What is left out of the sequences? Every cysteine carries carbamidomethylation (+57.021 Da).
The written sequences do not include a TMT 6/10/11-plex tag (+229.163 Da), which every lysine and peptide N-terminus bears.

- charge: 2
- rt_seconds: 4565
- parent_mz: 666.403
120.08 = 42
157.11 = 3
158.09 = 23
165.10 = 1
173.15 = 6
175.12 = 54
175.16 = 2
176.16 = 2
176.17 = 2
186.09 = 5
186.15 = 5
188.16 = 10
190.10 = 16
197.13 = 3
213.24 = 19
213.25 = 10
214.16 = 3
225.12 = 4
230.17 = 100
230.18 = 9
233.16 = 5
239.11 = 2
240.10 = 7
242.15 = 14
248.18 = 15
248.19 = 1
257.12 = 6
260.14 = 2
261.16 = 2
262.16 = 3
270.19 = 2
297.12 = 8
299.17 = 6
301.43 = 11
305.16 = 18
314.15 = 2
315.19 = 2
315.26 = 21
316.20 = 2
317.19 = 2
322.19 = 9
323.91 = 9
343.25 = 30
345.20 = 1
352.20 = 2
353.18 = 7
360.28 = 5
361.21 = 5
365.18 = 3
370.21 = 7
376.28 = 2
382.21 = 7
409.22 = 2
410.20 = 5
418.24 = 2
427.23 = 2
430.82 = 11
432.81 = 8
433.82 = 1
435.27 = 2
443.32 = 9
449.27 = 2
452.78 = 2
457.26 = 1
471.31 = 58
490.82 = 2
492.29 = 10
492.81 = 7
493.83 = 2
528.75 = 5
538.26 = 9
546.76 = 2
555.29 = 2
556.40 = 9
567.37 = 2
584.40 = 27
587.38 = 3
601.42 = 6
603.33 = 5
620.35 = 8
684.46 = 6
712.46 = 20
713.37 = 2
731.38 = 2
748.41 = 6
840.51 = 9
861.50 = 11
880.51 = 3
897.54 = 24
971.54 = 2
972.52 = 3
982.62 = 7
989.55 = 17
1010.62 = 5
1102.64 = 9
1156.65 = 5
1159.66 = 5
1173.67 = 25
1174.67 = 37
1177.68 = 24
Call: LQLQQGLFR, probability 99%
Modifications: only the fixed ones | Chemical formula: C58[13C]4H103N16[15N]O15 | Calculated monoisotopic mass: 1330.7924 Da | Matched intensity: 62% | Bond coverage: 8 of 8 | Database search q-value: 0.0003 | Protein match: Gigaxonin (Gan, Q8CA72) | Position in protein: 583-591 | Neutral mass: 1330.791 Da
Identified fragments: 120.08 (imm F), 157.11 (y1-18), 158.09 (y1-17), 175.12 (y1), 186.09 (internal QG), 214.16 (internal QL-28), 230.17 (tag ion), 233.16 (internal LF-28), 242.15 (internal QL), 257.12 (internal QQ), 261.16 (internal LF), 299.17 (internal QGL), 305.16 (y2-17), 314.15 (internal QQG), 315.26 (a1), 322.19 (y2), 343.25 (b1), 370.21 (internal QLQ), 418.24 (y3-17), 427.23 (internal LQQG), 435.27 (y3), 443.32 (a2), 471.31 (b2), 492.29 (y4), 556.40 (a3), 567.37 (b3-17), 584.40 (b3), 603.33 (y5-17), 620.35 (y5), 684.46 (a4), 712.46 (b4), 731.38 (y6-17), 748.41 (y6), 840.51 (b5), 861.50 (y7), 880.51 (b6-17), 897.54 (b6), 972.52 (y8-17), 982.62 (a7), 989.55 (y8), 1010.62 (b7)

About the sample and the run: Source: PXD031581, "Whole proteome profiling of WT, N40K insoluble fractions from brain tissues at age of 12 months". The biological material was derived from Mus musculus. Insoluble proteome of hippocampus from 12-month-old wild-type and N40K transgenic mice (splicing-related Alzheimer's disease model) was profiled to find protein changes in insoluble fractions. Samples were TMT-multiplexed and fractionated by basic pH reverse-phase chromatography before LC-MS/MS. Conditions of this sample: run type: fraction series; material: hippocampus; time: 12 months of age; extract: RIPA-insoluble fraction (8 M urea, 2% SDS); tmt mix: wild type and N40K transgenic; fraction: 29. Digestion of the proteins employed trypsin. MS2 spectra: HCD, acquired on Q Exactive HF.